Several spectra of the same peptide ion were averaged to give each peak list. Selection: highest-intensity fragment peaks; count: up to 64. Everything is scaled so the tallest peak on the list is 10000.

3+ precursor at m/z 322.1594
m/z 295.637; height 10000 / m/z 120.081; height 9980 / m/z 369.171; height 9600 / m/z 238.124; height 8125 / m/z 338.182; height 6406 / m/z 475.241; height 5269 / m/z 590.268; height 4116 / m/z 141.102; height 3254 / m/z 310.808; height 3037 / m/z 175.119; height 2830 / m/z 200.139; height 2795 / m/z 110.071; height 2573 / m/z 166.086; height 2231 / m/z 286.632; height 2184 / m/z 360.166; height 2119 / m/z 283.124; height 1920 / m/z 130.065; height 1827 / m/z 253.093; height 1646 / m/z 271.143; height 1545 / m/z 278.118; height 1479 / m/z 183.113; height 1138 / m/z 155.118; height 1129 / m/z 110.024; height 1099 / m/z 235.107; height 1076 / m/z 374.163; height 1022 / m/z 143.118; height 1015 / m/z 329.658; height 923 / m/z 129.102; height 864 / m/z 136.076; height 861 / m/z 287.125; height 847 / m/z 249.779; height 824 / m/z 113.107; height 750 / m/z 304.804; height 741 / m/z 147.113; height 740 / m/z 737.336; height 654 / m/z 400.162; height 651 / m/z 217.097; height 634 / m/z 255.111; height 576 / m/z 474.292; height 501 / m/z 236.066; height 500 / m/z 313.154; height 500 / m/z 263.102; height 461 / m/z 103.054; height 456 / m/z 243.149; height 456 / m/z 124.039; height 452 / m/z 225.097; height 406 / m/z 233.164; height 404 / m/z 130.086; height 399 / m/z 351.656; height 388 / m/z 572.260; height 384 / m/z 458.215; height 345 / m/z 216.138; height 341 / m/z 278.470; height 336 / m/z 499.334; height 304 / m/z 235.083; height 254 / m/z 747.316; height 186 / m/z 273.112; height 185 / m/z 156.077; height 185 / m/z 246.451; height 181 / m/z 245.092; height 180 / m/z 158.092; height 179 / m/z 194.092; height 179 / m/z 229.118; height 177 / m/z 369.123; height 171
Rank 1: NIFDHYR (very strong)
PTMs: none
Molecular formula: C44H61N13O12
Protein: Serine/threonine kinase YeaG (yeaG, P0ACY3)
Species: Escherichia coli
Peak identities:
* 295.637 = y4++
* 120.081 = F immonium
* 369.171 = y5++
* 238.124 = y3++
* 338.182 = y2+
* 475.241 = y3+
* 590.268 = y4+
* 175.119 = y1+
* 200.139 = a2+
* 110.071 = H immonium
* 286.632 = y4-H2O++
* 360.166 = y5-H2O++
* 253.093 = int(DH)
* 235.107 = int(FD-CO)
* 136.076 = Y immonium
* 287.125 = y4-NH3++
* 737.336 = y5+
* 400.162 = int(FDH)
* 263.102 = int(FD)
* 225.097 = int(DH-CO)
* 572.260 = y4-H2O+
* 458.215 = y3-NH3+
* 246.451 = y5+++
* 158.092 = y1-NH3+

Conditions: The material is from Escherichia coli. Tandem mass spectra were obtained by HCD.